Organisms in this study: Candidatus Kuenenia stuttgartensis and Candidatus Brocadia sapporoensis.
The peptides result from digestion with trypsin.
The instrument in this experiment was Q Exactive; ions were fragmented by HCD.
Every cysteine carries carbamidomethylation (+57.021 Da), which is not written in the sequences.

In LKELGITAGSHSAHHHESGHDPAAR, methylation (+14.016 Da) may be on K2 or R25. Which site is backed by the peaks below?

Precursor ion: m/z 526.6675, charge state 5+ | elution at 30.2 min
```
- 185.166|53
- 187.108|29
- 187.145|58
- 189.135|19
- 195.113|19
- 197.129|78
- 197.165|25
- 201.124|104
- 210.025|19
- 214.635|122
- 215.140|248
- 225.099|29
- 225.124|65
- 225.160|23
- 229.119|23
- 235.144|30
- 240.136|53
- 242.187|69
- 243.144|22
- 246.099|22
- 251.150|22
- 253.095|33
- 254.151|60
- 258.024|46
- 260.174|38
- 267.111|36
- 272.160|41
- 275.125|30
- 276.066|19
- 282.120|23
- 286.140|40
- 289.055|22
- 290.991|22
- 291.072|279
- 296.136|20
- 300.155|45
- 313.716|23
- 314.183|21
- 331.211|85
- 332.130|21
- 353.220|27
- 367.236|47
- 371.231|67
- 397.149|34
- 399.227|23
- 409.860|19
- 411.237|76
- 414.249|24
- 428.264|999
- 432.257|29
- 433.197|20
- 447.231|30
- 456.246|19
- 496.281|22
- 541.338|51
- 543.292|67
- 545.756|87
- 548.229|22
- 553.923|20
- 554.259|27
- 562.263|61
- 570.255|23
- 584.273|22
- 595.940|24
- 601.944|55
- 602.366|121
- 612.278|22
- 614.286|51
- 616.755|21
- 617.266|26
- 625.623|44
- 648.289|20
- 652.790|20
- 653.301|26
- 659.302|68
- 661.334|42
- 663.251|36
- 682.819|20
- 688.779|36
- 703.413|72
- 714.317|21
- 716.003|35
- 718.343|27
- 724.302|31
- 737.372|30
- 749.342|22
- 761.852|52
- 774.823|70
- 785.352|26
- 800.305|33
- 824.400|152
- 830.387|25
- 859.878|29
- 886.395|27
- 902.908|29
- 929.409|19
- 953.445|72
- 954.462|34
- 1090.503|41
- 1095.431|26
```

The site of modification is R25; the peptide is LKELGITAGSHSAHHHESGHDPAAR(me). A modification at R25 accounts for y4 2+ at 214.635, y4 at 428.264 and y8 at 824.400, whereas one at K2 does not.

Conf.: fairly confident
Labelled peaks:
- internal-IT-CO, 187.145
- y1, 189.135
- internal-IT-H2O, 197.129
- y4 2+, 214.635
- internal-IT, 215.140
- internal-SH, 225.099
- b2-NH3, 225.160
- internal-PAA, 240.136
- b2, 242.187
- y2-NH3, 243.144
- internal-HD, 253.095
- internal-GIT-H2O, 254.151
- y2, 260.174
- internal-HE, 267.111
- internal-GIT, 272.160
- internal-HH, 275.125
- internal-GSH, 282.120
- internal-HSA, 296.136
- internal-ELG, 300.155
- y3-NH3, 314.183
- y3, 331.211
- b3-H2O, 353.220
- b3, 371.231
- internal-SGHD, 397.149
- y11 3+, 409.860
- y4-NH3, 411.237
- y4, 428.264
- internal-HSAH, 433.197
- b5, 541.338
- y5, 543.292
- y10 2+, 545.756
- y15 3+, 553.923
- y15 3+ iso1, 554.259
- y17 3+, 601.944
- y11 2+, 614.286
- y18 3+, 625.623
- y19 3+, 659.302
- y12 2+, 682.819
- y21 3+, 716.003
- y13 2+, 718.343
- y7, 737.372
- y14 2+, 761.852
- y8, 824.400
- y15 2+, 830.387
- y18-NH3 2+, 929.409
- y9, 953.445
- y10, 1090.503